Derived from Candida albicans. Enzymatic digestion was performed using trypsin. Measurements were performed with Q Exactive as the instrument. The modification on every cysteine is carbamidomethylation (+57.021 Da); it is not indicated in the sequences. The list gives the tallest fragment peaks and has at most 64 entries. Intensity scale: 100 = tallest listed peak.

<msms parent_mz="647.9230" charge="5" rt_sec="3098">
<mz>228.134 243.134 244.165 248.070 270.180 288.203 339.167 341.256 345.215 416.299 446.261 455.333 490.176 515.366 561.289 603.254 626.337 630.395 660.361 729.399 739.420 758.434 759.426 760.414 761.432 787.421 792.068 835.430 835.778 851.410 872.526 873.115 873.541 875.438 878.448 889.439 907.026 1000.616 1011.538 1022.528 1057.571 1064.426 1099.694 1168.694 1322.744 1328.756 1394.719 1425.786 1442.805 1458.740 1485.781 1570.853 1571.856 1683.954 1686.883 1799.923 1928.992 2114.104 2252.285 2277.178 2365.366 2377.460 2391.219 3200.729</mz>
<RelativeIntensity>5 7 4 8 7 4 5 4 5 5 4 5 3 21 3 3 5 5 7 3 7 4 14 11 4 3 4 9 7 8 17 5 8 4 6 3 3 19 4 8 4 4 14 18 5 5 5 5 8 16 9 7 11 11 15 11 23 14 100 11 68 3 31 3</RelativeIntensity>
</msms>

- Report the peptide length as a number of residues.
  Its length is 27 residues.

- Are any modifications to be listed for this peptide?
  No, none to report.

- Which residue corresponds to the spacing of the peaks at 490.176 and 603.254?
  Delta = 113.078; match: leucine or isoleucine (L/I) (residue mass 113.084).

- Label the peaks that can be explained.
  288.203 y2 +LR, 416.299 y3 +K, 515.366 y4 +V, 630.395 y5 +D, 759.426 y6 +E, 872.526 y7 +L, 1000.616 y8 +K, 1099.694 y9 +V, 1328.756 y11 +ND, 1442.805 y12 +N, 1571.856 y13 +E, 1686.883 y14 +D, 1799.923 y15 +I, 1928.992 y16 +E, 2114.104 y18 +GK, 1057.571 y18(2+), 2277.178 y19 +Y, 2391.219 y20 +N, 835.430 y21(3+) +I, 878.448 y22(3+) +E, 248.070 b2 +SC, 490.176 b4 +QN, 603.254 b5 +L, 1425.786 y12-NH3, 1485.781 y25-H2O(2+), 228.134 internal-NL, 243.134 internal-LE, 341.256 internal-VKL

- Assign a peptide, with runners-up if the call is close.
  SCQNLEINYGKEIDENNDVKLEDVKLR
How sure: 99%